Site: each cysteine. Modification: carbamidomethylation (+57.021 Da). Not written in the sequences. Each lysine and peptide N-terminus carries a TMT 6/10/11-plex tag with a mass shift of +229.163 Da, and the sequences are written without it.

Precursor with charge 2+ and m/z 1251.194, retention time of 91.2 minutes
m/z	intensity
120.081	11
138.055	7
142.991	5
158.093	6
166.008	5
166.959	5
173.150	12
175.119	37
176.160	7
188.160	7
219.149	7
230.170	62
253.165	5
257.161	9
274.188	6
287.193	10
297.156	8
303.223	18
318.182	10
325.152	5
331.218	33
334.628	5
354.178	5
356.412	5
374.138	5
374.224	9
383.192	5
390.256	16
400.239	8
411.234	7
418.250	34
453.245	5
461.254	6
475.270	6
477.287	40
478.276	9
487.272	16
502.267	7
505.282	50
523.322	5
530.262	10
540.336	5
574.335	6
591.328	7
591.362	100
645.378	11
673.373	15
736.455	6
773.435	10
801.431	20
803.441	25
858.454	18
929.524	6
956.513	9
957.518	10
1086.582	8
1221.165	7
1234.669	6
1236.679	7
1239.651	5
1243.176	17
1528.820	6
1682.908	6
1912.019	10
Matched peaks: y1 at 175.119, y2 at 274.188, y4 at 478.276, y5 at 591.362, y7 at 803.441, b1 at 331.218, b2 at 418.250, b3 at 505.282, b5 at 673.373, b6 at 801.431, b7 at 858.454, b8 at 957.518, y1-NH3 at 158.093, y2-NH3 at 257.161, y4-NH3 at 461.254, y5-NH3 at 574.335, b2-H2O at 400.239, b3-H2O at 487.272, a1 at 303.223, a2 at 390.256, a3 at 477.287, a5 at 645.378, a6 at 773.435, a8 at 929.524, int PAQ at 297.156, int LGF at 318.182, int PAQG at 354.178, int PDLG at 383.192, int PAQGV at 453.245, int PDLGF at 530.262, imm F at 120.081, whole tag at 230.170
Candidate sequences:
- TSSPAQGVGASVSALRPDLGFVR (99%)
PTMs: only the fixed ones; Explained intensity: 74%; Bonds covered: 12 of 22; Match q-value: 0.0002; Measured neutral mass: 2500.373 Da; Stretches of unproven order: P4-A5, G9-R16, P17-D18, G20-F21

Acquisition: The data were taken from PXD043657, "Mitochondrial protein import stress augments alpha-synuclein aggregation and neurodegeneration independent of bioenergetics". Sample source (organism): Mus musculus. Conditions of this sample: material: spinal cord, Triton X-100 insoluble fraction; extract: 0.5% Triton X-100 insoluble fraction. Digestion enzyme: trypsin. MS used: Orbitrap Fusion Lumos.